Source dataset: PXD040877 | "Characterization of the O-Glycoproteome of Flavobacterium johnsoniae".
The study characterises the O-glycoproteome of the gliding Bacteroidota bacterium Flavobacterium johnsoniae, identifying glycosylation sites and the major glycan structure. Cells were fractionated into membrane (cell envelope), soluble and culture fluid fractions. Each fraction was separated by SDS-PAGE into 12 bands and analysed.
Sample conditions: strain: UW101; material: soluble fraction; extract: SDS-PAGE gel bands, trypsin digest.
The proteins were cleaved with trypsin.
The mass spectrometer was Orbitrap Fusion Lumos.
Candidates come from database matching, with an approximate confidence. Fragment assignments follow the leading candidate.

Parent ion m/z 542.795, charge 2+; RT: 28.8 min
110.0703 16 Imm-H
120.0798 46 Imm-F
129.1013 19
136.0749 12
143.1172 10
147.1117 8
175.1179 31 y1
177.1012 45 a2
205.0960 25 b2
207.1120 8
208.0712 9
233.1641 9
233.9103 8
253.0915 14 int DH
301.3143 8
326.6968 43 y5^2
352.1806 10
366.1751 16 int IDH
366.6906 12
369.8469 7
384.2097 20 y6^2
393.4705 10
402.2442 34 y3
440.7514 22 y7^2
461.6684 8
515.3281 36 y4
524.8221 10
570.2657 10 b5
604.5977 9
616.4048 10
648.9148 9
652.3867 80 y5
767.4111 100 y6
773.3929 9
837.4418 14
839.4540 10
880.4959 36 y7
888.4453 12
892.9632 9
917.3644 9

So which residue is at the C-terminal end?
Arginine (R).

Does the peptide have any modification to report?
Nope.

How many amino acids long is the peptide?
9 amino acid residues.

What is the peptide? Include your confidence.
GFIDHIQVR 99%

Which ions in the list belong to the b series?
b2 and b5.

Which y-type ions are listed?
y1, y3, y4, y5, y6 and y7.

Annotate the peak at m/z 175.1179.
m/z 175.1179 is labelled y1, which refers to the last residue (R), charge 1+.